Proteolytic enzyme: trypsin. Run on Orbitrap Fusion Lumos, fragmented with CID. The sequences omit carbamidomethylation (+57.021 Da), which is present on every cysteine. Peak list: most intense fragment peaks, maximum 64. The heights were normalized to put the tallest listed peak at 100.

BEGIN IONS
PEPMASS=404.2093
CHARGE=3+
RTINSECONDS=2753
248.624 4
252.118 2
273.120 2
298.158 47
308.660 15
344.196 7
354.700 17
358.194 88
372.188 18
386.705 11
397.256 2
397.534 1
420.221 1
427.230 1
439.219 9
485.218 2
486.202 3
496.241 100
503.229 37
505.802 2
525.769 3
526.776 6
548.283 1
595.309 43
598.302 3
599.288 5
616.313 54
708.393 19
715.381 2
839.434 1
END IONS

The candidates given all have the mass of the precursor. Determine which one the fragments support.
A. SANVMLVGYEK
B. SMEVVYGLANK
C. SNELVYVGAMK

A fits best. Counting the matched b and y ions gives 15 for A, 0 for B and 0 for C.

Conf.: 99%
Annotation: 496.241 -> y4+, 616.313 -> b6+, 298.158 -> y5++, 595.309 -> y5+, 503.229 -> b5+, 708.393 -> y6+, 372.188 -> b4+, 354.700 -> y6++, 439.219 -> y3+, 344.196 -> a4+, 526.776 -> y9++, 599.288 -> b6-NH3+, 248.624 -> y4++, 598.302 -> b6-H2O+, 486.202 -> b5-NH3+, 715.381 -> b7+, 485.218 -> b5-H2O+, 273.120 -> b3+, 420.221 -> y7++, 839.434 -> y7+